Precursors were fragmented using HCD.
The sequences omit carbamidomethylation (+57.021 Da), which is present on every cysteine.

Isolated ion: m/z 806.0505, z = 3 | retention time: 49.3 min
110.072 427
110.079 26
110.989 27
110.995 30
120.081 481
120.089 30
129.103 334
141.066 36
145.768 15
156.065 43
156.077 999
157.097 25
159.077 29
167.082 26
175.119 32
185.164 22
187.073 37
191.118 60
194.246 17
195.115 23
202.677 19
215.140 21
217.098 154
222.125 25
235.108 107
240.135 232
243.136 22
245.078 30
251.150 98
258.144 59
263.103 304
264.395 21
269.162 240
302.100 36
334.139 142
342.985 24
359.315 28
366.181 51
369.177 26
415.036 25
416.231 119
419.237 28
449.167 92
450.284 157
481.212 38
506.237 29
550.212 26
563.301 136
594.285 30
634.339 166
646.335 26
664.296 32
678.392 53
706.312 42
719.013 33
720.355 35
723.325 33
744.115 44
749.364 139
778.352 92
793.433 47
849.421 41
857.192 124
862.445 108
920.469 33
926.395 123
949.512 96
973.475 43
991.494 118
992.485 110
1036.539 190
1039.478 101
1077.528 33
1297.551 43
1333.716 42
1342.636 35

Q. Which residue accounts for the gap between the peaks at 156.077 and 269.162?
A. The step is 113.085; leucine or isoleucine (L/I) has residue mass 113.084 and matches it.

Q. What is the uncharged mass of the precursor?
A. 2415.130 Da, i.e. (m/z − 1.00728) × 3.

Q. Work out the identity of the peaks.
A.
- y1+ +H, 156.077
- y2+ +L, 269.162
- y3+ +F, 416.231
- y4+ +F, 563.301
- y5+ +A, 634.339
- y6+ +D, 749.364
- y7+ +L, 862.445
- y8+ +E, 991.494
- y18++, 1077.528
- b2+ +FD, 263.103
- b3+ +A, 334.139
- b4+ +D, 449.167
- b6+ +EK, 706.312
- b8+ +GY, 926.395
- b9+ +I, 1039.478
- b11+ +EE, 1297.551
- y2-H2O+, 251.150
- y6-H2O++, 366.181
- y8-H2O+, 973.475
- a2+, 235.108
- internal DA-CO, 159.077
- internal DA, 187.073
- internal IE-CO, 215.140
- internal EK-H2O, 240.135
- internal IE, 243.136
- internal DE, 245.078
- internal EK, 258.144
- internal DAD, 302.100
- internal DAFF, 481.212
- immonium H, 110.072
- immonium F, 120.081

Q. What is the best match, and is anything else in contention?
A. FDADEKGYIEEKELDAFFLH - secure

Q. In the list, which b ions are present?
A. b2, b3, b4, b6, b8, b9 and b11.

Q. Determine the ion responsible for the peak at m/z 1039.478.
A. At m/z 1039.478: b9+, corresponding to the first 9 residues (FDADEKGYI), charge 1+.

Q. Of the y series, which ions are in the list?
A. y1, y2, y3, y4, y5, y6, y7, y8 and y18.

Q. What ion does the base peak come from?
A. The ion at m/z 156.077 is y1+, corresponding to the last residue (H), charge 1+.